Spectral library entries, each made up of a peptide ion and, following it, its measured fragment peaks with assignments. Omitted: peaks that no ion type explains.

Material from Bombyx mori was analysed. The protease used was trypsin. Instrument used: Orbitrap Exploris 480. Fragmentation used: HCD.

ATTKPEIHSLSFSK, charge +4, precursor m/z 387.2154
173.0922;0.06 "b2"
216.1355;0.19 "y2-H2O"
234.1466;1.00 "y2"
306.1576;0.09 "b6-NH3++"
340.1899;0.05 "internal PEI"
381.2155;0.06 "y3"
468.2503;0.10 "y4"
477.2474;0.05 "internal PEIH"
564.2817;0.03 "y10-NH3++"
572.8050;0.11 "y10++"
581.3311;0.05 "y5"
668.3676;0.16 "y6"
787.4213;0.04 "y7-H2O"
805.4230;0.13 "y7"
918.5139;0.06 "y8"
How sure: firm

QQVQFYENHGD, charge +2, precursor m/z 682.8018
200.1409;0.07 "internal QV-CO"
224.1167;0.08 "internal NH-CO"
228.1359;0.39 "internal QV"
239.1157;0.56 "b2-H2O"
240.0992;1.00 "b2-NH3"
252.1108;0.19 "internal NH"
257.1263;0.43 "b2"
328.1275;0.73 "y3"
338.1846;0.23 "b3-H2O"
339.1686;0.48 "b3-NH3"
356.1951;0.24 "b3"
381.1550;0.09 "internal ENH"
425.1420;0.11 "y4-NH3"
442.1709;0.40 "y4"
466.2463;0.16 "b4-H2O"
553.2012;0.14 "y5-H2O"
554.1852;0.11 "y5-NH3"
571.2143;0.28 "y5"
614.2997;0.09 "b5-NH3"
673.7993;0.28 "p-H2O++"
717.2531;0.10 "y6-NH3"
734.2787;0.56 "y6"
776.3770;0.07 "b6-H2O"
864.3214;0.15 "y7-NH3"
881.3486;0.60 "y7"
905.4206;0.14 "b7-H2O"
991.3907;0.14 "y8-H2O"
992.3801;0.51 "y8-NH3"
1009.4075;0.20 "y8"
1019.4649;0.32 "b8-H2O"
1091.4456;0.09 "y9-NH3"
1108.4794;0.30 "y9"
How sure: firm

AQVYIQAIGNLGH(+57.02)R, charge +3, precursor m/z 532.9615
172.1091;0.08 "a2"
175.1204;0.12 "y1"
183.0777;0.47 "b2-NH3"
200.1045;1.00 "b2"
200.1417;0.05 "internal QV-CO"
228.1350;0.03 "internal QV"
235.1462;0.23 "internal VY-CO"
242.1516;0.15 "internal IQ"
249.1615;0.24 "internal YI-CO"
263.1406;0.28 "internal VY"
277.1565;0.05 "internal YI"
285.1595;0.03 "internal IGN"
299.1741;0.13 "b3"
313.1899;0.14 "internal IQA"
369.2029;0.06 "y2"
391.1988;0.04 "internal QVY"
405.2160;0.11 "internal YIQ"
409.1996;0.02 "y3-NH3"
426.2243;0.16 "y3"
462.2385;0.05 "b4"
476.2544;0.07 "internal YIQA"
503.2714;0.06 "y9-NH3++"
504.2828;0.03 "internal QVYI"
511.7802;0.04 "y9++"
539.3096;0.08 "y4"
575.3234;0.05 "b5"
653.3516;0.15 "y5"
693.3488;0.07 "y6-NH3"
710.3753;0.57 "y6"
806.4268;0.03 "y7-NH3"
823.4595;0.29 "y7"
877.4697;0.05 "y8-NH3"
894.4954;0.39 "y8"
1005.5365;0.09 "y9-NH3"
1022.5543;0.26 "y9"
1135.6488;0.06 "y10"
How sure: good